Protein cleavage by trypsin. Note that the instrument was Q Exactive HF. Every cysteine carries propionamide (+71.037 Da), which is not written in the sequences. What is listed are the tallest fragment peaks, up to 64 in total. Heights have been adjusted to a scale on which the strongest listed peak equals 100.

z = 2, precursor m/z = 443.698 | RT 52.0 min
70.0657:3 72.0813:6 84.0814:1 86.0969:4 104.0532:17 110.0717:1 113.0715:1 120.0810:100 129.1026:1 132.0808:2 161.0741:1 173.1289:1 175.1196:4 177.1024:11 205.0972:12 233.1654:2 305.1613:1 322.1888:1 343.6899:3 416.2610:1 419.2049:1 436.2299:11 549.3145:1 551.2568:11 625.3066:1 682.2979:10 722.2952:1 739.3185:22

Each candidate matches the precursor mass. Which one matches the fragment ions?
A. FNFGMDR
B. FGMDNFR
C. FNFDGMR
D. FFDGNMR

Chosen: B (FGMDNFR). Series b and y, matched ions: 2 for A, 7 for B, 2 for C and 2 for D.

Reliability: 99%
Fragment assignments: 104.0532 immonium M; 120.0810 immonium F; 175.1196 y1; 177.1024 a2; 205.0972 b2; 305.1613 y2-NH3; 322.1888 y2; 419.2049 y3-NH3; 436.2299 y3; 551.2568 y4; 682.2979 y5; 722.2952 y6-NH3; 739.3185 y6